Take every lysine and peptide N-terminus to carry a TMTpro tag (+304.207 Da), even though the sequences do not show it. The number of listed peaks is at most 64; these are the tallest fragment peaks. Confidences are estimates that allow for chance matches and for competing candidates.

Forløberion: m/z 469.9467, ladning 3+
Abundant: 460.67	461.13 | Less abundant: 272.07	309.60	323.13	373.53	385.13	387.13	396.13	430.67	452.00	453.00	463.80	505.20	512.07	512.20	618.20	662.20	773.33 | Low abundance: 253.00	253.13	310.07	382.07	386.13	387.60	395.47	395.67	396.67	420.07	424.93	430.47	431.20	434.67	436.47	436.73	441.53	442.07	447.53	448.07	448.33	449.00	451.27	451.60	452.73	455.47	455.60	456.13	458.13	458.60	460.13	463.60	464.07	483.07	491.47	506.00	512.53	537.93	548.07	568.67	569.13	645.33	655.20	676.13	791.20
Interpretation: TVLQNYLPR
Certainty: 99%
Close rivals: nothing close
Modifications: only the fixed ones | Mass error: -1.7 ppm | Bond coverage: 6 of 8 | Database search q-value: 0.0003 | Neutral mass: 1406.818 Da
What each peak is: 272.07 y2 | 373.53 b4(2+) | 385.13 y3 | 386.13 y3 isotope | 396.13 y6(2+) | 430.67 b5(2+) | 452.00 y7(2+) | 463.80 parent-H2O(3+) | 505.20 b2 | 506.00 b2 isotope | 512.20 b6(2+) | 618.20 b3 | 662.20 y5 | 773.33 y6-NH3

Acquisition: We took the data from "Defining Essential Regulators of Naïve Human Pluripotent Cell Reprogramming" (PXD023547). The sample was taken from Homo sapiens. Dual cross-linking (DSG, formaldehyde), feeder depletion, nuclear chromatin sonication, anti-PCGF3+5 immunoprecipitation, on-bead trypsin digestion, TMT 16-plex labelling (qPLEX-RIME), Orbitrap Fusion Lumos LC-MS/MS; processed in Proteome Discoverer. The sample: material: pluripotent stem cell chromatin; extract: anti-PCGF3+5 chromatin immunoprecipitation (RIME). Digestion was done with trypsin. The peptide ions were fragmented by CID; the mass spectrometer was Orbitrap Fusion Lumos. Fragment m/z values are accurate only to about 0.5.